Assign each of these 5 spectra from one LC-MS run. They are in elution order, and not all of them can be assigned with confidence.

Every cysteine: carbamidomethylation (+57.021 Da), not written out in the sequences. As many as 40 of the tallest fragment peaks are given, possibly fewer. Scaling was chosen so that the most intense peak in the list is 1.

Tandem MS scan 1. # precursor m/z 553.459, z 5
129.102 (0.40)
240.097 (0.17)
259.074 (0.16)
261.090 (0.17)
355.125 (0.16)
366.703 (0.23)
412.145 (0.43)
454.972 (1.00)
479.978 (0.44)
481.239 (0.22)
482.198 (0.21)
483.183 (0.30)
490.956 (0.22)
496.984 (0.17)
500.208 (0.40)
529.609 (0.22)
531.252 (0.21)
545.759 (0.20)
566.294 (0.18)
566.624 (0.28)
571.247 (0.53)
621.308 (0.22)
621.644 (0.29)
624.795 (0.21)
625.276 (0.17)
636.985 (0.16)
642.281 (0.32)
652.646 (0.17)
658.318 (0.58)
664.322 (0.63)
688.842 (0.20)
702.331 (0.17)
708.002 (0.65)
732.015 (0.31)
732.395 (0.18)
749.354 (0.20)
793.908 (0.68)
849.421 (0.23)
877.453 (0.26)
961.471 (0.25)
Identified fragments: 129.10 y1-H2O, 240.10 b2-NH3, 261.09 internal-ME, 355.13 b3-NH3, 366.70 y6(2+), 412.15 b4-NH3, 481.24 y9(2+), 482.20 b5-H2O, 483.18 b5-NH3, 500.21 b5, 529.61 y15(3+), 545.76 y10(2+), 571.25 b6, 621.31 y17(3+), 621.64 y17(3+) iso1, 624.80 y12(2+), 642.28 b7, 664.32 y18(3+), 688.84 y13(2+), 708.00 y19(3+), 732.40 y6, 793.91 y15(2+), 849.42 y16-NH3(2+), 961.47 y9
ID: QQDGAAAMEM[Oxidation]QPLKSAEGGDADDRKK (prob. 55%) or QQDGAAAM[Oxidation]EMQPLKSAEGGDADDRKK (prob. 30%)

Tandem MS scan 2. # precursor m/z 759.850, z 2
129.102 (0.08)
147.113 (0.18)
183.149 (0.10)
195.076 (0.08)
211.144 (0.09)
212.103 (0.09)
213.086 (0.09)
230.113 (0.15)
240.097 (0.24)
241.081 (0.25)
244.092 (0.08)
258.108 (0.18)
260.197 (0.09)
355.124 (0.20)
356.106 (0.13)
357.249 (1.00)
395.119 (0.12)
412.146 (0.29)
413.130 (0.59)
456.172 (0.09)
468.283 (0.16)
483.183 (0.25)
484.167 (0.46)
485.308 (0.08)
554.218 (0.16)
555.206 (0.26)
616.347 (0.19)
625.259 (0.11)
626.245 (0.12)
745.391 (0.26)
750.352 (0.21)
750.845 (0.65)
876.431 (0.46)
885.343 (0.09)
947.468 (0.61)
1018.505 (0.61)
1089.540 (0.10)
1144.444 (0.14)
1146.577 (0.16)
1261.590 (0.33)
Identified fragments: 129.10 y1-H2O, 147.11 y1, 183.15 internal-PL-CO, 211.14 internal-PL, 230.11 a2, 240.10 b2-H2O, 241.08 b2-NH3, 244.09 internal-DGA, 258.11 b2, 260.20 y2, 355.12 b3-H2O, 356.11 b3-NH3, 357.25 y3, 412.15 b4-H2O, 413.13 b4-NH3, 468.28 y4-NH3, 483.18 b5-H2O, 484.17 b5-NH3, 485.31 y4, 554.22 b6-H2O, 555.21 b6-NH3, 616.35 y5, 625.26 b7-H2O, 626.25 b7-NH3, 745.39 y6, 750.85 prec-H2O(2+), 876.43 y7, 885.34 b9-H2O, 947.47 y8, 1018.51 y9, 1089.54 y10, 1144.44 b11-H2O, 1261.59 y12
ID: QQ[Deamidated]DGAAAMEMQPLK (prob. 99%)

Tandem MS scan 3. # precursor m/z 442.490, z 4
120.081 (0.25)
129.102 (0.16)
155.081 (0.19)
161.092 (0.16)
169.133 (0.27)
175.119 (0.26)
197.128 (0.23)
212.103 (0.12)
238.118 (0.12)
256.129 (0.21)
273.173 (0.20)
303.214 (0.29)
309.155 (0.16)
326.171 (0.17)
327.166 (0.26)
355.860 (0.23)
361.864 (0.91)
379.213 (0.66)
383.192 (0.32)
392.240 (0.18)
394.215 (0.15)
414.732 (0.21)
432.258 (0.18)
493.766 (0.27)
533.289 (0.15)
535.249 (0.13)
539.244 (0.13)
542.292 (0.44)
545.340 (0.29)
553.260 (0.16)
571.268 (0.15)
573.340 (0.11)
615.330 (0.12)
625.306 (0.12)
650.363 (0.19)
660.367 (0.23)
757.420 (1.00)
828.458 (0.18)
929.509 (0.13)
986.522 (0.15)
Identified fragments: 155.08 internal-PG, 161.09 a2, 169.13 internal-PV-CO, 175.12 y1, 197.13 internal-PV, 238.12 internal-PGT-H2O, 256.13 internal-PGT, 273.17 y4(2+), 303.21 y2, 326.17 internal-PVE, 327.17 internal-PGTA, 361.86 y10(3+), 379.21 y6(2+), 383.19 internal-PVEG, 414.73 y7(2+), 432.26 y3, 493.77 y9(2+), 533.29 y10-H2O(2+), 539.24 internal-PGTAPD, 542.29 y10(2+), 545.34 y4, 553.26 b6-H2O, 571.27 b6, 660.37 y5, 757.42 y6, 828.46 y7, 929.51 y8, 986.52 y9
ID: TSPVEGLPGTAPDLEKR (prob. 90%)

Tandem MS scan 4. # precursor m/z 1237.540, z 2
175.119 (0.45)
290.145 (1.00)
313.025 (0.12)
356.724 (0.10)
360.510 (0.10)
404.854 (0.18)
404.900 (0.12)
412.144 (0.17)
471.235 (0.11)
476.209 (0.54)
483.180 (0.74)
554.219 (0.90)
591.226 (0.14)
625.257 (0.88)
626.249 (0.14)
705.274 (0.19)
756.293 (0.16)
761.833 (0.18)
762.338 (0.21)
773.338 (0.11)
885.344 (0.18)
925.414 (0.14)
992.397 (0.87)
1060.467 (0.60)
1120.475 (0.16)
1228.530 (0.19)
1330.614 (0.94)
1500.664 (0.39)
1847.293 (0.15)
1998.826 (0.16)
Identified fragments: 175.12 y1, 290.15 y2, 412.14 b4, 476.21 y4, 483.18 b5, 554.22 b6, 591.23 y5, 625.26 b7, 705.27 y7, 756.29 b8, 885.34 b9, 925.41 y17(2+), 992.40 y10, 1060.47 y21(2+), 1120.48 y11, 1228.53 prec-H2O(2+), 1330.61 y13, 1998.83 b20
ID: [Gln->pyro-Glu]-QQDGAAAMEMQPLKSAEGGDADDR (prob. 90%)

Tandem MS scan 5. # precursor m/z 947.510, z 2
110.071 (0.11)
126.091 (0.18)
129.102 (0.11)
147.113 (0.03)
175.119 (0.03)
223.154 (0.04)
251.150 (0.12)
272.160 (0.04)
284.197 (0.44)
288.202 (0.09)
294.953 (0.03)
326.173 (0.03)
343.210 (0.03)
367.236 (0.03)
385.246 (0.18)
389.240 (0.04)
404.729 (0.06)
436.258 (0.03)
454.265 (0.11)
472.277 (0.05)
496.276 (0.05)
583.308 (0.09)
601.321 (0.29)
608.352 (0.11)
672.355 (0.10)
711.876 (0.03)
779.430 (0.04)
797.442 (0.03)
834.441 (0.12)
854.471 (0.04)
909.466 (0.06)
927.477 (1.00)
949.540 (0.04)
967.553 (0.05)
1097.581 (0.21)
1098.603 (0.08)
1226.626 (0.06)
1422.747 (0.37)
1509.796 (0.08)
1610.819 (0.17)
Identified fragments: 129.10 y1-H2O, 147.11 y1, 284.20 b2, 326.17 internal-PVE, 367.24 b3-H2O, 385.25 b3, 389.24 y3, 454.27 b4-H2O, 472.28 b4, 496.28 internal-PVEGL, 583.31 y5-H2O, 601.32 y5, 672.36 y6, 711.88 y14(2+), 779.43 b7-H2O, 797.44 b7, 854.47 b8, 909.47 y9-H2O, 927.48 y9, 949.54 b9-H2O, 967.55 b9, 1097.58 y11, 1226.63 y12, 1422.75 y14, 1509.80 y15, 1610.82 y16
ID: [Acetyl]-LKTSPVEGLPGTAPDLEK (prob. 98%)

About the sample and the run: The sample was sourced from Homo sapiens. Cleaved with trypsin. Fragmentation was done with HCD.